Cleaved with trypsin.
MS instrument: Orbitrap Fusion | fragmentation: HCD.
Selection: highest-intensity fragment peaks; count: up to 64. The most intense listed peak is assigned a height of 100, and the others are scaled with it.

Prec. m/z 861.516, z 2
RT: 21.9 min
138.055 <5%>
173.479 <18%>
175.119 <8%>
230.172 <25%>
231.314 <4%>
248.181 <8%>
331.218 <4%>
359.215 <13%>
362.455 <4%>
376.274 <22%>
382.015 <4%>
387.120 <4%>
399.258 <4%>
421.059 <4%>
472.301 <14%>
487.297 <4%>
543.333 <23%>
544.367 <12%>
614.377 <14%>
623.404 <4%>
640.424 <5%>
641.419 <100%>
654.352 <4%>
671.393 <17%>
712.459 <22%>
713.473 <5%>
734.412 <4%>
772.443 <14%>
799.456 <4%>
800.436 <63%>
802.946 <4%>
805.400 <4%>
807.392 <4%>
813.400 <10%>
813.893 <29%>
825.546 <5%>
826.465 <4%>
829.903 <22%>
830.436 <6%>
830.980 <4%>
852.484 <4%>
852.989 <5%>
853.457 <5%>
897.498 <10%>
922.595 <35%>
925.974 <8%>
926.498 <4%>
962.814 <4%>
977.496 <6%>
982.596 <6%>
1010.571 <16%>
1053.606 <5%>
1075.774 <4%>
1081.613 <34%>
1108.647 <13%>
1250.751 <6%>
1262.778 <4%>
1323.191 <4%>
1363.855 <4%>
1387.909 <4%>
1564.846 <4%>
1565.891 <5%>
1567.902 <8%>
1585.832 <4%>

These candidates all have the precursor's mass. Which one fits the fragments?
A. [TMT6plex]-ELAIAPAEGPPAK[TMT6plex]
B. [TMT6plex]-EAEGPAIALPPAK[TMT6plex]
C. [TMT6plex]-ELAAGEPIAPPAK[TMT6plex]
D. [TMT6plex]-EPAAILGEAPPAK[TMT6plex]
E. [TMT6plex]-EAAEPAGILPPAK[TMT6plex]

Best fit: C
A count of matched b and y ions gives 8 for A, 7 for B, 17 for C, 7 for D and 5 for E.

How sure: 99%
Fragment matches:
641.419 → y4
800.436 → b6
922.595 → y7
1081.613 → b9
230.172 → cleaved tag
543.333 → b3
712.459 → y5
376.274 → y1
671.393 → b5
1010.571 → b8
614.377 → b4
772.443 → a6
472.301 → b2
1108.647 → y9
359.215 → b1
544.367 → y3
897.498 → b7
1250.751 → y11
852.989 → precursor-NH3(2+)
825.546 → y6
331.218 → a1